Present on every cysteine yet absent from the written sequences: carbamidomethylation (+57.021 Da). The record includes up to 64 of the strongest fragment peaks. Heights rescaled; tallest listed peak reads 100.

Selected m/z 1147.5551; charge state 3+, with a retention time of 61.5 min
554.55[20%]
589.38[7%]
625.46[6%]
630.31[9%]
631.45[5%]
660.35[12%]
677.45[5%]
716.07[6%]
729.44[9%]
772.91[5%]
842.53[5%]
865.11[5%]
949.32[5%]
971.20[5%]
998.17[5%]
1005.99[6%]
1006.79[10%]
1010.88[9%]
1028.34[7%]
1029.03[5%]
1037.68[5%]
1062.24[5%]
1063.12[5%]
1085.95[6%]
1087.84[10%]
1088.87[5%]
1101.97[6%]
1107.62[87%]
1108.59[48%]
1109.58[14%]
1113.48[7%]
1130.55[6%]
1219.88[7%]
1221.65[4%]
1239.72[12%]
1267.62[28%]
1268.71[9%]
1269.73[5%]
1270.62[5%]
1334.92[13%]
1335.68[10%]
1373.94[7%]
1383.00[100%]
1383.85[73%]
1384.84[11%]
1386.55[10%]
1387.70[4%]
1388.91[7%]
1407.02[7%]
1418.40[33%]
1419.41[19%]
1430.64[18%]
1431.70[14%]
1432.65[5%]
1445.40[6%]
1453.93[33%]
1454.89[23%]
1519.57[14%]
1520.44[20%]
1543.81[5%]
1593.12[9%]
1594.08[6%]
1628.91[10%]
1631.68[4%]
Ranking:
  NAAFMAAPGTAHVFPDDLALYCPPALVGSSHSR, probability 0.99
Chemical formula: C153H230N42O45S2
Calculated monoisotopic mass: 3439.6442 Da
Bond coverage: 15 of 32
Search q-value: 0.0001
From protein: ADP-ribosylglycohydrolase (Tb11.01.3710, Q382Z4)
Taxon: Trypanosoma brucei
Measured neutral mass: 3439.643 Da
Annotation:
554.55[20%] y11++
589.38[7%] unknown
625.46[6%] unknown
630.31[9%] y6
631.45[5%] y6 iso1
660.35[12%] b7-NH3
677.45[5%] b7
716.07[6%] unknown
729.44[9%] y7
772.91[5%] unknown
842.53[5%] y8
865.11[5%] unknown
949.32[5%] unknown
971.20[5%] unknown
998.17[5%] unknown
1005.99[6%] b20++
1006.79[10%] unknown
1010.88[9%] unknown
1028.34[7%] unknown
1029.03[5%] unknown
1037.68[5%] unknown
1062.24[5%] unknown
1063.12[5%] unknown
1085.95[6%] unknown
1087.84[10%] b21++
1088.87[5%] unknown
1101.97[6%] unknown
1107.62[87%] y11
1108.59[48%] y11 iso1
1109.58[14%] unknown
1113.48[7%] unknown
1130.55[6%] unknown
1219.88[7%] y22++
1221.65[4%] b13-H2O
1239.72[12%] b13
1267.62[28%] y12
1268.71[9%] y12 iso1
1269.73[5%] unknown
1270.62[5%] unknown
1334.92[13%] unknown
1335.68[10%] unknown
1373.94[7%] unknown
1383.00[100%] y26++
1383.85[73%] unknown
1384.84[11%] unknown
1386.55[10%] b14
1387.70[4%] b14 iso1
1388.91[7%] unknown
1407.02[7%] unknown
1418.40[33%] y27++
1419.41[19%] unknown
1430.64[18%] y13
1431.70[14%] y13 iso1
1432.65[5%] unknown
1445.40[6%] unknown
1453.93[33%] y28++
1454.89[23%] unknown
1519.57[14%] y29++
1520.44[20%] unknown
1543.81[5%] y14
1593.12[9%] y30++
1594.08[6%] unknown
1628.91[10%] unknown
1631.68[4%] unknown

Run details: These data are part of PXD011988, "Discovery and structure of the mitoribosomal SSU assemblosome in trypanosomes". The sample was sourced from Trypanosoma brucei brucei TREU927. Recorded for this sample: strain: TREU927; material: affinity-purified mitoribosomal small subunit assembly intermediate. Digest: trypsin. The spectra were recorded on LTQ Orbitrap Elite. Fragment tolerance: 0.5 m/z.